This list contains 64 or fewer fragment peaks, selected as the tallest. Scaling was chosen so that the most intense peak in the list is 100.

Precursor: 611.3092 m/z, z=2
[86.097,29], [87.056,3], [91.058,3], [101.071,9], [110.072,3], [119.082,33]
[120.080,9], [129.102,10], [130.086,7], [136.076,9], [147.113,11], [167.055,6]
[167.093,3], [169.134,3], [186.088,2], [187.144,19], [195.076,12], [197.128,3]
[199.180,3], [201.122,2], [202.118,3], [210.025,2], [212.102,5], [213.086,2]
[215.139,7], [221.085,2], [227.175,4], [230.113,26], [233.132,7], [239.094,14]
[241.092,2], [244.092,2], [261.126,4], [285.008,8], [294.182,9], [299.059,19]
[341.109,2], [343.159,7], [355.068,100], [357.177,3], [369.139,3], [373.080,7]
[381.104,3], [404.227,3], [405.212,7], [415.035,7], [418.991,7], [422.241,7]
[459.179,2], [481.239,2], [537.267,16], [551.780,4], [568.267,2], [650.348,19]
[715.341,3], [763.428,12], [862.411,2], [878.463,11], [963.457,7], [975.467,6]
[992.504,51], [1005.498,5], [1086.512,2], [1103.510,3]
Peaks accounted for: y1 = 147.113, y2 = 294.182, y3 = 422.241, y4 = 537.267, y5 = 650.348, y6 = 763.428, y7 = 878.463, y8 = 992.504, b2 = 230.113, b4 = 459.179, y1-H2O = 129.102, y1-NH3 = 130.086, y3-H2O = 404.227, y3-NH3 = 405.212, y8-NH3 = 975.467, y9-H2O²⁺ = 551.780, b2-H2O = 212.102, b2-NH3 = 213.086, a2 = 202.118, internal NDL = 343.159, internal LDQ = 357.177, imm L/I = 86.097, imm N = 87.056, imm Q = 101.071, imm F = 120.080
Shortlist: {"TQNDLLDQFK": "99%"}
Molecular formula: C53H84N14O19
Intensity explained: 45%
Bonds covered: 8 of 9
Protein: Protein involved in gliding motility SprD (SAMN05444388_108159, A0A1M5RII7)
Stretches of unproven order: T1-Q2

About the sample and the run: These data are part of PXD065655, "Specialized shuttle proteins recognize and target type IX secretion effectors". Organism of origin: Flavobacterium johnsoniae. Conditions of this sample: strain: CJ1827 (streptomycin-resistant derivative of ATCC 17061); material: cell lysate; medium: Casitone Yeast Extract (CYE); extract: anti-GFP co-immunoprecipitation after DSSO cross-linking. Proteins were cut into peptides with trypsin. The mass spectrometer was Q Exactive Plus. These are deconvoluted peaks, so an ion of higher charge, the precursor included, can appear at its 1+ m/z.